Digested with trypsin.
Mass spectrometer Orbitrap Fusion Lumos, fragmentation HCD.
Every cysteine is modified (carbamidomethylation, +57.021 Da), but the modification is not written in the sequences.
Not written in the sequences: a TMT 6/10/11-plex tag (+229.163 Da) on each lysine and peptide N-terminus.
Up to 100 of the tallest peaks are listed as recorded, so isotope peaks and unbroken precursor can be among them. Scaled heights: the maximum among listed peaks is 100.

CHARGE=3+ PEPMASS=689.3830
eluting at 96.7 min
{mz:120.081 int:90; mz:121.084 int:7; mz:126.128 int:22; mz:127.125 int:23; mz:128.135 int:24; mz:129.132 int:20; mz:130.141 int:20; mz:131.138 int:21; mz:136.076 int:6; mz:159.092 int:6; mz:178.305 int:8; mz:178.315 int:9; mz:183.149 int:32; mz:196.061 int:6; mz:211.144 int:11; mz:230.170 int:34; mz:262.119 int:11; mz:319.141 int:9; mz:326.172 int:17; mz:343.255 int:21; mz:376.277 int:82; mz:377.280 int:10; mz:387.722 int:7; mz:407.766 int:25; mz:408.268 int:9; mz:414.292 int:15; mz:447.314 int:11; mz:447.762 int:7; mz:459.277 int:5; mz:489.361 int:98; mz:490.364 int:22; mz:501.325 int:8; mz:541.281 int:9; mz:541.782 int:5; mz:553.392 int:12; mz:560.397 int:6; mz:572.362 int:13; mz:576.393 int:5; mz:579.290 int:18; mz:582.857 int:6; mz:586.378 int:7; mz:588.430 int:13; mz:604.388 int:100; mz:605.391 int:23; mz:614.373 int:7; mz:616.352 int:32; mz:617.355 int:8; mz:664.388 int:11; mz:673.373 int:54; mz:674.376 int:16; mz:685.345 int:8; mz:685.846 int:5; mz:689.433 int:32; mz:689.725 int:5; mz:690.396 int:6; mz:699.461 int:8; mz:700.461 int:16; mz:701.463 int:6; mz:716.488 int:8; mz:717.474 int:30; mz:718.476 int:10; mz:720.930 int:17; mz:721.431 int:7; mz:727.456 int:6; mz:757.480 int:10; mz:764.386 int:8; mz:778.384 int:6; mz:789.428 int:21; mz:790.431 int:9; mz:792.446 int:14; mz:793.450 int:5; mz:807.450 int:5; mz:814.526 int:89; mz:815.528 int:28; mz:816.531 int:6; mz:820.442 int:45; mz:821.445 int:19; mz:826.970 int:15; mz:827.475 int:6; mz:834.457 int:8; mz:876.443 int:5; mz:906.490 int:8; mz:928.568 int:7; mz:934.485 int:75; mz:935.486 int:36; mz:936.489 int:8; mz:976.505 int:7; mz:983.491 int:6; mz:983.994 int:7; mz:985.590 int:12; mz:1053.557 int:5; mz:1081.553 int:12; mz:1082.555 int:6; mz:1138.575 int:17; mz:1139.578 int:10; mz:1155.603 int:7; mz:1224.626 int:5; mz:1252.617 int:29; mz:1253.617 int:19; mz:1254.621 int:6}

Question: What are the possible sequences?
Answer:
1. LASDGFNFGNPIDLK, 99%

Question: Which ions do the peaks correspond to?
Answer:
ion	m/z
y1	376.277
y2	489.361
y3	604.388
y4	717.474
y5	814.526
y5++	407.766
y6	928.568
y7	985.590
b1	343.255
b2	414.292
b3	501.325
b4	616.352
b5	673.373
b6	820.442
b7	934.485
b8	1081.553
b9	1138.575
b10	1252.617
y3-H2O	586.378
y4-H2O	699.461
a6	792.446
a7	906.490
a8	1053.557
a10	1224.626
int. PI-CO	183.149
int. PI	211.144
int. FN	262.119
int. GFN	319.141
int. PID	326.172
Imm-F	120.081
tag ion	230.170
reporter	126.128
reporter	127.125
reporter	128.135
reporter	129.132
reporter	130.141
reporter	131.138
Imm-F isotope	121.084
y1 isotope	377.280
y5++ isotope	408.268
y2 isotope	490.364
y3 isotope	605.391
b4 isotope	617.355
b5 isotope	674.376
y4 isotope	718.476
a6 isotope	793.450
y5 isotope	815.528
y5 2nd isotope	816.531
b6 isotope	821.445
b7 isotope	935.486
b7 2nd isotope	936.489
b8 isotope	1082.555
b9 isotope	1139.578
b10 isotope	1253.617
b10 2nd isotope	1254.621

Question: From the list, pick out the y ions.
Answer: y1, y2, y3, y4, y5, y6 and y7.

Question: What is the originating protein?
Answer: Protein BASIC PENTACYSTEINE2 (BPC2, Q9LDE2), residues 250 to 264 (other genes whose proteins hold it: 3).